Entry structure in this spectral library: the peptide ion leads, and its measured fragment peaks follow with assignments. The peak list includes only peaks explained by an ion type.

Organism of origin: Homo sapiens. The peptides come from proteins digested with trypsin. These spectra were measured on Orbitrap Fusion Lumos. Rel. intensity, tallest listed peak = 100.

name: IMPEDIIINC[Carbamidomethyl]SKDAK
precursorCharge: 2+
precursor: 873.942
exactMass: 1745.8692
x: [752.385, 751.884, 342.132, 455.217, 217.138, 935.465, 1048.550, 218.150, 822.383, 1503.759, 1502.762, 568.301, 333.179, 227.104, 1286.609, 1277.659, 245.134, 129.103, 708.343, 1276.659, 199.108, 743.375, 1161.631, 548.308, 147.114, 699.337, 461.272, 586.260]
I: [100, 97, 97, 64, 60, 56, 51, 46, 43, 42, 36, 29, 25, 25, 20, 20, 17, 17, 17, 16, 16, 15, 14, 13, 12, 10, 10, 9]
label: ["y13^2 isotope", "y13^2", "PED internal", "PEDI internal", "a2", "y8", "y9", "y2", "y7", "y13 isotope", "y13", "PEDII internal", "y3", "PE internal", "b11", "y11 isotope", "b2", "y1-H2O", "y6", "y11", "PE-CO internal", "y13-NH3^2", "y10", "y5", "y1", "b6", "y4", "b5"]
Match probability: 0.99

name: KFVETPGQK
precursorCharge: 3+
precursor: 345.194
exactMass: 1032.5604
x: [429.247, 332.194, 129.102, 147.113, 215.126, 375.241, 283.141, 130.086, 258.146, 357.229, 102.055, 257.162, 486.271, 275.172, 504.285, 411.235, 101.071, 315.167]
I: [100, 90, 89, 55, 50, 50, 45, 38, 34, 33, 25, 22, 21, 19, 17, 15, 15, 15]
label: ["y4", "y3", "y1-H2O", "y1", "y4^2", "b3", "PGQ internal", "y1-NH3", "y2-NH3", "b3-H2O", "immonium E", "y2-H2O", "b4-H2O", "y2", "b4", "y4-H2O", "immonium Q", "y3-NH3"]
Match probability: 0.99

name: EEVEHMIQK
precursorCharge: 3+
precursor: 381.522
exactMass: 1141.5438
x: [129.103, 110.072, 147.114, 130.087, 328.684, 258.146, 384.200, 519.299, 102.055, 257.160, 275.175, 366.181, 241.084, 398.150, 656.364, 498.259, 393.203, 231.097]
I: [100, 80, 55, 46, 41, 39, 38, 32, 29, 28, 27, 26, 24, 24, 22, 22, 18, 16]
label: ["y1-H2O", "immonium H", "y1", "y1-NH3", "y5^2", "y2-NH3", "y6-H2O^2", "y4", "a1", "y2-H2O", "y2", "VEH internal", "b2-H2O", "EHM internal", "y5", "y8-H2O^2", "y6^2", "a2"]
Match probability: 0.99

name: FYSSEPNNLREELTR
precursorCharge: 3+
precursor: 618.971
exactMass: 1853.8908
x: [772.891, 283.145, 621.336, 120.081, 136.076, 729.375, 854.422, 311.140, 764.382, 763.885, 685.858, 612.824, 175.120, 845.414, 389.253, 1224.632, 398.173, 676.854, 251.104, 518.297]
I: [100, 41, 31, 27, 26, 17, 16, 9, 6, 5, 5, 3, 3, 3, 2, 2, 2, 2, 1, 1]
label: ["y13^2", "a2", "y10^2", "immonium F", "immonium Y", "y12^2", "y14^2", "b2", "y13-NH3^2", "y13-H2O^2", "y11^2", "y10-NH3^2", "y1", "y14-H2O^2", "y3", "y10-NH3", "b3", "y11-H2O^2", "YS internal", "y4"]
Match probability: 0.99